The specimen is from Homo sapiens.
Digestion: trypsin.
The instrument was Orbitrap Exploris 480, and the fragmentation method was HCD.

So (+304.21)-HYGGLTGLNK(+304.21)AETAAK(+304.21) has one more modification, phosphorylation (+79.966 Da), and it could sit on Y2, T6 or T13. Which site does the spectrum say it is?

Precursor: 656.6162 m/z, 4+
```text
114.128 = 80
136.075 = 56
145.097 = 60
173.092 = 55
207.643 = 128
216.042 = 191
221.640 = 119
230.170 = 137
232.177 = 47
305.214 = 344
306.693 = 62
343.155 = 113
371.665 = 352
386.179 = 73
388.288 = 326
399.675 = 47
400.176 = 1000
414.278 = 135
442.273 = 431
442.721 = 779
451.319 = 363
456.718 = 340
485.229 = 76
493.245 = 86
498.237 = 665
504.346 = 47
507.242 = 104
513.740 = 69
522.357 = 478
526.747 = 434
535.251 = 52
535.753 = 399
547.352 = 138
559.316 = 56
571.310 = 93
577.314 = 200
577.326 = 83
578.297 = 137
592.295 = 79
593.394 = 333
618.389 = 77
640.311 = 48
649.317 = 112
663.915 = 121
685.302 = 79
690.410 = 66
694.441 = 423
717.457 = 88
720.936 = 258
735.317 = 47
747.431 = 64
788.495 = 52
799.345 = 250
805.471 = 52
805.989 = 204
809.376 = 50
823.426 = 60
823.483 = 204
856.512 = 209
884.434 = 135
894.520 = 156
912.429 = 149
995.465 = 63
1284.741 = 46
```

There is a fit between b3²⁺ at 371.665, b4²⁺ at 400.176 and b5²⁺ at 456.718 and Y2, and none between b3²⁺ at 371.665, b4²⁺ at 400.176 and b5²⁺ at 456.718 and T6. The evidence from b4²⁺ at 400.176, b7²⁺ at 535.753 and y4 at 694.441 fits Y2 and not T13. The modification resides on Y2; written in full, (+304.21)-HY(+79.97)GGLTGLNK(+304.21)AETAAK(+304.21).

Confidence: 99%
Fragment matches:
136.075,Y immonium
145.097,int. TA-CO
173.092,int. TA
216.042,Y(ph) immonium
221.640,b1²⁺
305.214,cleaved tag
343.155,b2²⁺
371.665,b3²⁺
400.176,b4²⁺
414.278,a1
442.273,b1
451.319,y1
456.718,b5²⁺
498.237,b6-H2O²⁺
504.346,y2-H2O
507.242,b6²⁺
522.357,y2
526.747,b7-H2O²⁺
535.753,b7²⁺
547.352,int. NK(+304.21)
577.314,b10³⁺
592.295,b8²⁺
593.394,y3
618.389,int. NK(+304.21)A
640.311,b9-H2O²⁺
649.317,b9²⁺
663.915,y7²⁺
685.302,b2
694.441,y4
717.457,int. GLNK(+304.21)
720.936,y8²⁺
747.431,int. NK(+304.21)AE
799.345,b4
805.471,y5-H2O
805.989,y10²⁺
823.483,y5
856.512,y11²⁺
884.434,a5
894.520,y6
912.429,b5
995.465,b6-H2O